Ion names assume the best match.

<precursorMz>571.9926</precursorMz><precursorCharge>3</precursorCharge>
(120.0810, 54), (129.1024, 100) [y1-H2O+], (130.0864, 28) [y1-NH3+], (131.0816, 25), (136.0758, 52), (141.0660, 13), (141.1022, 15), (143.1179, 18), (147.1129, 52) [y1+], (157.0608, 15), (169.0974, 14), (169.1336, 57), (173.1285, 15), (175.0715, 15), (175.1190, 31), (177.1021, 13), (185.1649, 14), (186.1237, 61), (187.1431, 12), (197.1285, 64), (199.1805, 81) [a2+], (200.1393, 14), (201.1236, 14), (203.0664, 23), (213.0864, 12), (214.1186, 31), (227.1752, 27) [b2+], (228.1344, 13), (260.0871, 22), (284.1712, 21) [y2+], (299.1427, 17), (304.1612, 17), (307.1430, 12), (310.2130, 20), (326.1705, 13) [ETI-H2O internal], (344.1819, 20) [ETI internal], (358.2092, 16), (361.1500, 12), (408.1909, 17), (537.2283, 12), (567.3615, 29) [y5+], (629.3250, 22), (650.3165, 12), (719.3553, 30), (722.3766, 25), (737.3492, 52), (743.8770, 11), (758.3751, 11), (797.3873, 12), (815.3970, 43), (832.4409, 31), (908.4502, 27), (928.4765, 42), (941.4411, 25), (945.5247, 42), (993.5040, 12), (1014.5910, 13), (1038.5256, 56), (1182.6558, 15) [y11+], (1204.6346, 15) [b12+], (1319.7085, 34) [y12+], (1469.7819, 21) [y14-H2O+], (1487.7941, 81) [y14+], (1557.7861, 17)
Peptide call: ILPAHGQSETIGILHK
Confidence: probable
Formula: C77H128N22O22
Calculated mass: 1712.9574 Da
Precursor error: -0.8 ppm
Share of listed intensity explained: 31%
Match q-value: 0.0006
Observed mass: 1712.956 Da
Residues whose order the peaks leave open: P3-A4, G6-I11

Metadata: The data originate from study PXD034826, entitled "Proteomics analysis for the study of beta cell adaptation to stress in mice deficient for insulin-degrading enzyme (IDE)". The sample material stems from Mus musculus. Sample conditions: strain: NOD; material: pancreatic islets. Digestion: trypsin. The measurements were made on timsTOF. Fragment peaks have been charge-reduced to 1+ wherever their charge could be determined.